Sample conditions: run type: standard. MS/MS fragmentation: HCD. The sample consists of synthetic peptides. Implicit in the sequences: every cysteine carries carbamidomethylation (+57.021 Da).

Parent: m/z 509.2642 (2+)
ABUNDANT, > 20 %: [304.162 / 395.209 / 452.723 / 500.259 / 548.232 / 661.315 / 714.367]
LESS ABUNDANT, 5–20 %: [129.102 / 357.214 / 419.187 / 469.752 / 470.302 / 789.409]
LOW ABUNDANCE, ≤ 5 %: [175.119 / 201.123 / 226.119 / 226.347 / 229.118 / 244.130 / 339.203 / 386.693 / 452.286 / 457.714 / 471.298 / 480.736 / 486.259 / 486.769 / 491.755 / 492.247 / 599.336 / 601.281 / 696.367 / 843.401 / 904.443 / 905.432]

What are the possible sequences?
  LDKIEDER [0.99]

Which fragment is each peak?
304.16 y2 | 714.37 b6 | 395.21 y6++ | 500.26 parent-H2O++ | 661.32 y5 | 548.23 y4 | 452.72 y7++ | 470.30 b4 | 357.21 b3 | 789.41 y6 | 419.19 y3 | 229.12 b2 | 175.12 y1 | 339.20 b3-H2O | 599.34 b5 | 244.13 internal-DK | 486.26 internal-DKIE | 452.29 b4-H2O | 904.44 y7 | 386.69 y6-NH3++ | 201.12 a2

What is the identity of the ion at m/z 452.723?
The ion y7++ gives the peak at m/z 452.723; it corresponds to the last 7 residues (DKIEDER), charge 2+.

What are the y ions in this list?
y1, y2, y3, y4, y5, y6 and y7.

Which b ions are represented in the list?
b2, b3, b4, b5 and b6.